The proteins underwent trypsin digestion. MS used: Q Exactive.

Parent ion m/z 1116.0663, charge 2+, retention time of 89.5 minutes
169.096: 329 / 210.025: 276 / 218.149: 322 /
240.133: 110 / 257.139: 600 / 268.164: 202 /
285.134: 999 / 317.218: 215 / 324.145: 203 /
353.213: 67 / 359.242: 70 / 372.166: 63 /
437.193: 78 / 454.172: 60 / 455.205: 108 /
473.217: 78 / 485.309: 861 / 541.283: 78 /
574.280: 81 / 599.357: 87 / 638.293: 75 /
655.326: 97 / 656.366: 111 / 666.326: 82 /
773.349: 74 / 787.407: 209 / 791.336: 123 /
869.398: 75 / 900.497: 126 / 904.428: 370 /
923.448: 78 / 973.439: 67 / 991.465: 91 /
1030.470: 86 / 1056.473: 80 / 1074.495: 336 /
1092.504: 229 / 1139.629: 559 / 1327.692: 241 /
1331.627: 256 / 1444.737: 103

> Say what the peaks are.
| m/z | ion |
|---|---|
| 218.149 | y2 +AK |
| 317.218 | y3 +V |
| 485.309 | y5 +PA |
| 599.357 | y6 +N |
| 656.366 | y7 +G |
| 787.407 | y8 +M |
| 900.497 | y9 +I |
| 1139.629 | y12 +PAA |
| 1327.692 | y14 +ST |
| 285.134 | b2 +HF |
| 372.166 | b3 +S |
| 473.217 | b4 +T |
| 791.336 | b7 +FGN |
| 904.428 | b8 +L |
| 991.465 | b9 +S |
| 1092.504 | b10 +T |
| 1331.627 | b13 +PAA |
| 666.326 | b13++ |
| 1444.737 | b14 +I |
| 455.205 | b4-H2O |
| 773.349 | b7-H2O |
| 973.439 | b9-H2O |
| 1074.495 | b10-H2O |
| 257.139 | a2 |
| 169.096 | internal PA |
| 240.133 | internal PAA |
| 268.164 | internal PAV |
| 541.283 | internal PAAIMG |

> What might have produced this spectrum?
HFSTFGNLSTPAAIMGNPAVAK (high)

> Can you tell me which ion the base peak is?
m/z 285.134 is assigned as b2, that is, the first 2 residues (HF), charge 1+.

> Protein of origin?
Hemoglobin subunit beta (hbb, Q91473), residues 42 to 63; it is shared, with other genes numbering 5.

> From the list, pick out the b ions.
b2, b3, b4, b7, b8, b9, b10, b13 and b14.